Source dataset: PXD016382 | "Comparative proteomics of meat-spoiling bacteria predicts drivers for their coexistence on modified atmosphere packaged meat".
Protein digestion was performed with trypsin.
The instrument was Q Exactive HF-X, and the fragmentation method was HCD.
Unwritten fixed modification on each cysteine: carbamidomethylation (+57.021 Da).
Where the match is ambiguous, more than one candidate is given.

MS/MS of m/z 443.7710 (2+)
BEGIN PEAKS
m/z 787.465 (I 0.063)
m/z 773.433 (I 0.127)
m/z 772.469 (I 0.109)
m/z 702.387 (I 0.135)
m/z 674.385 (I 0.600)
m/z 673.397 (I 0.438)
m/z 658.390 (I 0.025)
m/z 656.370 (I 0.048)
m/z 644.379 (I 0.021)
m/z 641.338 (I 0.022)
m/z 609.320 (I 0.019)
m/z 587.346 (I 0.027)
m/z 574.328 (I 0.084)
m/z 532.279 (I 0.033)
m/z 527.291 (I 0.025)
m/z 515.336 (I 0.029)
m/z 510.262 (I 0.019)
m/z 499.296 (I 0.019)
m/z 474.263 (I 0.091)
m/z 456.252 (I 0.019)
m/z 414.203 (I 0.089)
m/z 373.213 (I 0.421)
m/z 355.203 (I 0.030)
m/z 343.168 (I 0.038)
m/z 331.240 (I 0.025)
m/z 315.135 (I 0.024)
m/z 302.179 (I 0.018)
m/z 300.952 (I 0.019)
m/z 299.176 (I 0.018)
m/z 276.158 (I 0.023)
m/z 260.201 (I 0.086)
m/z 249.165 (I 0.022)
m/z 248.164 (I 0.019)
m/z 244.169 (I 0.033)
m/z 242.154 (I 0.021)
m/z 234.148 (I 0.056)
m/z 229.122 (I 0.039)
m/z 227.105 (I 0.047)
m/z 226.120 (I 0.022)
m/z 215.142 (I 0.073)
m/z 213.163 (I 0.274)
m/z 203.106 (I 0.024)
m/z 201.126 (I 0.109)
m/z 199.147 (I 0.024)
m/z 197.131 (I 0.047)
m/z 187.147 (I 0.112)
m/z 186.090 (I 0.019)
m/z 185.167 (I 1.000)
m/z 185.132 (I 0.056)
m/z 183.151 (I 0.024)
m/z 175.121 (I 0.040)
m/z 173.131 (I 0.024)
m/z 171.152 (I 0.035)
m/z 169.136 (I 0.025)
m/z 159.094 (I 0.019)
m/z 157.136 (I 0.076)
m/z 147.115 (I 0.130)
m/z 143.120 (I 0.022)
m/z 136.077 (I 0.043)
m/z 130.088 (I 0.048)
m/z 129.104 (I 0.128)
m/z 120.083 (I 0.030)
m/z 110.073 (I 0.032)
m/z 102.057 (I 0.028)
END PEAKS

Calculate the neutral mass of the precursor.
Taking the proton mass 1.00728 off the m/z and then multiplying by 2 gives 885.527 Da.

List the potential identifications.
VISLTPEK (very strong)

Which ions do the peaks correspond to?
102.057	Imm-E
129.104	y1-H2O
130.088	y1-NH3
147.115	y1
173.131	internal IS-CO
185.167	a2
187.147	internal LT-CO
197.131	internal LT-H2O
201.126	internal IS
213.163	b2
215.142	internal LT
227.105	internal PE
229.122	y4-NH3²⁺
276.158	y2
355.203	y3-H2O
373.213	y3
456.252	y4-H2O
474.263	y4
587.346	y5
656.370	y6-H2O
674.385	y6
787.465	y7

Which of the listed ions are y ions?
y1, y2, y3, y4, y5, y6 and y7.